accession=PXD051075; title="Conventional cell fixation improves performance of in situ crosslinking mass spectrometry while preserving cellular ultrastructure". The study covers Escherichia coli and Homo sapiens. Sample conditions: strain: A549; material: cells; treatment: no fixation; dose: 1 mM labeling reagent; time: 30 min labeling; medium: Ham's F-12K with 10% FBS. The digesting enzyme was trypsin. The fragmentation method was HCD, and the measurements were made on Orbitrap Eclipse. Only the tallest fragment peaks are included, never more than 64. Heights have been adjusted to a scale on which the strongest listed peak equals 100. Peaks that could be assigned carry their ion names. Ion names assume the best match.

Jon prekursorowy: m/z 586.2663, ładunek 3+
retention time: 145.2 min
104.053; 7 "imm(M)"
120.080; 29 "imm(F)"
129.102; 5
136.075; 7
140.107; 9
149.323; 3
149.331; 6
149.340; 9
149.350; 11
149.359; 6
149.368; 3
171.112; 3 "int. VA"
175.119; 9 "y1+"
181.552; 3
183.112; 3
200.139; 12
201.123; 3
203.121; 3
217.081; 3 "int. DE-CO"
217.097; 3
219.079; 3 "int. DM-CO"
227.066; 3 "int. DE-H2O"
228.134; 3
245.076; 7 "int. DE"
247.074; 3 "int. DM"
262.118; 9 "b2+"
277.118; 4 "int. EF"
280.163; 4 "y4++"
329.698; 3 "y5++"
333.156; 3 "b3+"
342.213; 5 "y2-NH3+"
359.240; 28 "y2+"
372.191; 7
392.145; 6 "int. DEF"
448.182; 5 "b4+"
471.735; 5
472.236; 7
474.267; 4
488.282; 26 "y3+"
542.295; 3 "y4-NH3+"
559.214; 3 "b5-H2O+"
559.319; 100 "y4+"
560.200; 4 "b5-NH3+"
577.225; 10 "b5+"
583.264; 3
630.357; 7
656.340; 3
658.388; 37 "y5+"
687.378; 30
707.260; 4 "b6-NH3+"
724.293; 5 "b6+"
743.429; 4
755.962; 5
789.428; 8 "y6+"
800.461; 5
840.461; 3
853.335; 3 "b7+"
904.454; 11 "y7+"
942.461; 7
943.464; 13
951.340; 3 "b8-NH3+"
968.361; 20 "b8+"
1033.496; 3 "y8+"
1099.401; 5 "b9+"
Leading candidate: FNADEFEDMVAEK(prop)R
Probability: 90%
Lower-ranked matches: n/a
Modifications: propionylation on K13
Formula: C76H113N19O27S
Cleavages seen: 12 of 13
Taxon: Homo sapiens